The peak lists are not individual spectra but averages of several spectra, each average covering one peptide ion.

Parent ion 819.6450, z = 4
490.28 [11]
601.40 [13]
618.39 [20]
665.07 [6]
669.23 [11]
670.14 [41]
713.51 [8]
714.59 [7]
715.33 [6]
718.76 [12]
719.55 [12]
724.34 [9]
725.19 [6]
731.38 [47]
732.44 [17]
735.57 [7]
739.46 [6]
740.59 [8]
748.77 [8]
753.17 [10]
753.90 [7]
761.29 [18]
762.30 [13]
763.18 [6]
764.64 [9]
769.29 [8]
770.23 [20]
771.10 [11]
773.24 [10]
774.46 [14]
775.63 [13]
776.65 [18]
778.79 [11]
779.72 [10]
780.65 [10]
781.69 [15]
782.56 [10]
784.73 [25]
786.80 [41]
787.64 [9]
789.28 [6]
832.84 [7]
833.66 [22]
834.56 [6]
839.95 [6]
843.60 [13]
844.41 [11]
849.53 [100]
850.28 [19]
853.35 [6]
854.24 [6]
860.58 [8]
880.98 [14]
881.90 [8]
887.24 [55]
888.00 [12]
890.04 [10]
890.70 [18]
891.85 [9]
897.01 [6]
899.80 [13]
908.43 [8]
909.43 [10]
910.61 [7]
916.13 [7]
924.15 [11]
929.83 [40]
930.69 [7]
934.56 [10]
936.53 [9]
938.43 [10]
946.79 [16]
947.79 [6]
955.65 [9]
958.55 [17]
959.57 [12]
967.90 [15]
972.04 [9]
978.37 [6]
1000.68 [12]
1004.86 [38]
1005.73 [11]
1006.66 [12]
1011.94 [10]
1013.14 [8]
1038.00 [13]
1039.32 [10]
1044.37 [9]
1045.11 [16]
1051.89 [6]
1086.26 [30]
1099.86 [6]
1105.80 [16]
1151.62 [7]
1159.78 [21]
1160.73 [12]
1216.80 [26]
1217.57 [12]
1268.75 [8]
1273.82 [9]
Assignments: 490.28 [y4] | 618.39 [y5] | 670.14 [b11²⁺ or b17³⁺] | 713.51 [y6-H2O] | 719.55 [b12²⁺] | 731.38 [y6] | 732.44 [y6 13C] | 776.65 [b13²⁺] | 784.73 [b14-H3PO4²⁺] | 833.66 [b14²⁺] | 849.53 [b21³⁺] | 887.24 [b22³⁺] | 890.04 [b15²⁺] | 929.83 [b23³⁺] | 955.65 [b17-H3PO4²⁺] | 958.55 [y8] | 959.57 [y8 13C] | 1004.86 [b17²⁺] | 1086.26 [b18²⁺] | 1105.80 [y9] | 1159.78 [b19²⁺] | 1216.80 [b20²⁺] | 1268.75 [y10]
Rank 1: KSNS[Phospho]KEDEKLVVNNLNDYFNILQNDNK
ID confidence: weak, 50%
Other possibilities: KS[Phospho]NSKEDEKLVVNNLNDYFNILQNDNK (weak, 45%)
Same sequence; the site is what is uncertain.

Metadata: The sample under study is from Plasmodium falciparum. For these spectra the fragmentation method was CID. The fragment scans are low resolution (about ±0.5 m/z).